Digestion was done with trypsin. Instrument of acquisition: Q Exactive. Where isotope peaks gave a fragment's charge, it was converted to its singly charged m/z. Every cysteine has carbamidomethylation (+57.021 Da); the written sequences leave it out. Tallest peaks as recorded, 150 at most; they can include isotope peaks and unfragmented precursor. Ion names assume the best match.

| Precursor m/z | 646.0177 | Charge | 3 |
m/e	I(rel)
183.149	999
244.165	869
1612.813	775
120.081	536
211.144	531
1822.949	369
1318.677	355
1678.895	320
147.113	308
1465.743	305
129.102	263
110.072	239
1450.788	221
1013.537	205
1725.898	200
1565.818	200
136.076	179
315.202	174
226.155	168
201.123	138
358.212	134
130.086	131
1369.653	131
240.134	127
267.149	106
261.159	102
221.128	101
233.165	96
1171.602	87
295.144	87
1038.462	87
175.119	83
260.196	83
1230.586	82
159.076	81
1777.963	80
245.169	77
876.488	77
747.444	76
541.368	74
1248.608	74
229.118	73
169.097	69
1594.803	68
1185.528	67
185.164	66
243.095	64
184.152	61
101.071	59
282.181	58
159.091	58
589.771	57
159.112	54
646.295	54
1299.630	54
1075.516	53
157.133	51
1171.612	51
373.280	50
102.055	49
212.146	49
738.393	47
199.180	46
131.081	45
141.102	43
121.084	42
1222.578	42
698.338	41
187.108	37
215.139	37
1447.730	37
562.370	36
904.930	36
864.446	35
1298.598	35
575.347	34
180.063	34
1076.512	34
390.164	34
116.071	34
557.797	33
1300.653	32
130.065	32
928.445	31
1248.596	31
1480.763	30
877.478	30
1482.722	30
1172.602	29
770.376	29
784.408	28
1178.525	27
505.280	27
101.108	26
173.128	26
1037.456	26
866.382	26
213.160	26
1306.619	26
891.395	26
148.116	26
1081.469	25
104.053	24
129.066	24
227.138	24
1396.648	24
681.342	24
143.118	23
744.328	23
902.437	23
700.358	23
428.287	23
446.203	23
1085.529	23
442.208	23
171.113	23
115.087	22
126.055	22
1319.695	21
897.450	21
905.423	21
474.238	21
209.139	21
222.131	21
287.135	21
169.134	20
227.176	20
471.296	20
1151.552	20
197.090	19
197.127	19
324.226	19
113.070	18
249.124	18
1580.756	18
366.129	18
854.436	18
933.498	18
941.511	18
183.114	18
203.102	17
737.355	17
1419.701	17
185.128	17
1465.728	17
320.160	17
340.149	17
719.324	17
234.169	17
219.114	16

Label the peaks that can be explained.
147.113 is y1 | 244.165 is y2 | 315.202 is y3 | 428.287 is y4 | 747.444 is y7 | 876.488 is y8 | 1013.537 is y9 | 557.797 is y10^2 | 1171.612 is y11 | 1318.677 is y12 | 1465.743 is y13 | 1612.813 is y14 | 1725.898 is y15 | 1822.949 is y16 | 211.144 is b2 | 324.226 is b3 | 471.296 is b4 | 681.342 is b12^2 | 129.102 is y1-H2O | 130.086 is y1-NH3 | 226.155 is y2-H2O | 227.138 is y2-NH3 | 1447.730 is y13-H2O | 1594.803 is y14-H2O | 1171.602 is b10-H2O | 183.149 is a2 | 131.081 is internal GT-CO | 141.102 is internal AP-CO | 157.133 is internal LA-CO | 159.076 is internal GT | 169.097 is internal AP | 185.128 is internal LA | 219.114 is internal AF | 233.165 is internal IF-CO | 261.159 is internal IF | 267.149 is internal FF-CO | 282.181 is internal LAP | 295.144 is internal FF | 320.160 is internal TAF | 358.212 is internal PIF | 442.208 is internal FFF | 505.280 is internal PIFF | 101.108 is immonium K | 102.055 is immonium E | 110.072 is immonium H | 120.081 is immonium F | 121.084 is immonium F iso1 | 148.116 is y1 iso1 | 184.152 is a2 iso1 | 212.146 is b2 iso1 | 234.169 is internal IF-CO iso1 | 245.169 is y2 iso1 | 1172.602 is b10-H2O iso1

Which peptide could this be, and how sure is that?
IPIFFFGTHETAFLAPK
Chance of being right: 99%

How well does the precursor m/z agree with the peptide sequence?
A theoretical m/z of 646.0171 puts the error at +0.9 ppm.

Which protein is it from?
Hepatoma-derived growth factor-related protein 2 (hdgfl2, Q5XXA7), residues 40 to 56.

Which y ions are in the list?
y1, y2, y3, y4, y7, y8, y9, y10, y11, y12, y13, y14, y15 and y16.

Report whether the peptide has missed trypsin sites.
It has none.